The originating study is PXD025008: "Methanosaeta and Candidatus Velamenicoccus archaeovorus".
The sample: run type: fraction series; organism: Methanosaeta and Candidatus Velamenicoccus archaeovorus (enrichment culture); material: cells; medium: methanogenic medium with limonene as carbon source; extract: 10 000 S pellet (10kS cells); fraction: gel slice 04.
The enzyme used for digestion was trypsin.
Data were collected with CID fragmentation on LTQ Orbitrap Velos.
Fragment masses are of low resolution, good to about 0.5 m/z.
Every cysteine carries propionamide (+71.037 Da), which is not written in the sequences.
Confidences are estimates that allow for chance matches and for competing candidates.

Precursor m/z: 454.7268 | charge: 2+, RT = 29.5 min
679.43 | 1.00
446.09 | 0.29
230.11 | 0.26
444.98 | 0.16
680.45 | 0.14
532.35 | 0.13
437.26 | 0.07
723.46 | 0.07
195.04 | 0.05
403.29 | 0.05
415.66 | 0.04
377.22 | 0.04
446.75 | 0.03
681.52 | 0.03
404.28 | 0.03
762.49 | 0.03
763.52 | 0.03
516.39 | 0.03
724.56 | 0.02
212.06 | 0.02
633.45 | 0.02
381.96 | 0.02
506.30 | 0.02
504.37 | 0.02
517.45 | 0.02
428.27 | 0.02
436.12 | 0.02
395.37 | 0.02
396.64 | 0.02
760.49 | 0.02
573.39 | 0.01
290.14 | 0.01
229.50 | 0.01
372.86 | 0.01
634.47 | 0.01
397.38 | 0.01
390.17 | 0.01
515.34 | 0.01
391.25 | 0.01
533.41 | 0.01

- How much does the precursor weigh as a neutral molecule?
  In daltons, 907.439, from (m/z − 1.00728) × 2.

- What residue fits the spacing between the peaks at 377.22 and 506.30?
  Observed 129.08, residue mass 129.04, matched to glutamate (E).

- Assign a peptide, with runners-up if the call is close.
  TQFELDR, 0.99

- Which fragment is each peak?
  y3 (403.29), y4 (532.35), y5 (679.43), b2 (230.11), b3 (377.22), b4 (506.30), b2-H2O (212.06), parent-H2O++ (446.09), y4 M+1 (533.41), y5 M+1 (680.45)

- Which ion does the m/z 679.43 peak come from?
  Ion: y5. m/z: 679.43. Corresponds to the last 5 residues (FELDR), charge 1+.

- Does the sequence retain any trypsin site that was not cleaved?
  None present.

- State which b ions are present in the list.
  b2, b3 and b4.

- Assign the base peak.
  The peak at m/z 679.43 comes from y5, that is, the last 5 residues (FELDR), charge 1+.